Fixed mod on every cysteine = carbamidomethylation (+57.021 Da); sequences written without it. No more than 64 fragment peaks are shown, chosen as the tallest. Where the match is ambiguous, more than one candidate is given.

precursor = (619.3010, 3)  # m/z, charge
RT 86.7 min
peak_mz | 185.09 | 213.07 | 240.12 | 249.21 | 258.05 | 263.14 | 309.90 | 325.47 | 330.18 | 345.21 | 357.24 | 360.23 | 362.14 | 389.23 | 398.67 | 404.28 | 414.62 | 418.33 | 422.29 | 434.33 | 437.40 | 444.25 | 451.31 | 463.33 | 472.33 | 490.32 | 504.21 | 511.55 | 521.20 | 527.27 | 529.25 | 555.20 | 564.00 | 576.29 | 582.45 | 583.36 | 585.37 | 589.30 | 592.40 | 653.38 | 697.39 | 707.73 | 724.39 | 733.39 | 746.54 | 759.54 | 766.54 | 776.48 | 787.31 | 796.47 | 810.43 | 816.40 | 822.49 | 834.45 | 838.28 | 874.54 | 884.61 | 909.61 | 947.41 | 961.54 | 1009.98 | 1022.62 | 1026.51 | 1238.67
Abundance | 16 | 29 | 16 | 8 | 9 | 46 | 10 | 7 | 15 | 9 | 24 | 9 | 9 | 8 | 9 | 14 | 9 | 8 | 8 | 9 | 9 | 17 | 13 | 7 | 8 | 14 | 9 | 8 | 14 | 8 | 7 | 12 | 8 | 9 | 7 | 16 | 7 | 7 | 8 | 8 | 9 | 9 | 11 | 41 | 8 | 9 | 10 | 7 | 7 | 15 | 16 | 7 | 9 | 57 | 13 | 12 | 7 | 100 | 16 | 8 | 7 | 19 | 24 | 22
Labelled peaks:
b9	909.61
y7	834.45
y6	733.39
b12	1238.67
b10	1022.62
b4	444.25
y8	947.41
b8	796.47
y4	521.20
y5 2+	309.90
y15 2+	822.49
b8 2+	398.67
y4-NH3	504.21
b6-NH3	585.37
y7-H2O	816.40
Proposed peptide: VIACASHGILTDPACDR - confident
Modified residues: only the fixed ones | Molecular formula: C76H126N24O26S2 | Precursor mass error: +5.1 ppm | Share of listed intensity explained: 39% | Cleavages seen: 8 of 16 | Source protein: ribose-phosphate diphosphokinase (CGC20_10440, E0Z5R2) | Residues whose order the peaks leave open: V1-I2, A3-C4, A5-G8, A14-R17

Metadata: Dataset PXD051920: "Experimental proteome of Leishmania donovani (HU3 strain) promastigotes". The sample was taken from Leishmania donovani. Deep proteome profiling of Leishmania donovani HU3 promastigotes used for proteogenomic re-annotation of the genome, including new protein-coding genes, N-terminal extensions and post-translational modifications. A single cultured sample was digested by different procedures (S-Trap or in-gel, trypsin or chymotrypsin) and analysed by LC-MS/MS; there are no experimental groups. The sample: strain: HU3; material: promastigote cells; time: mid-logarithmic growth phase; medium: RPMI with 10% fetal bovine serum and hemin. Enzyme: trypsin. The data come from LTQ Orbitrap Velos. The fragment scans are low resolution (about ±0.5 m/z).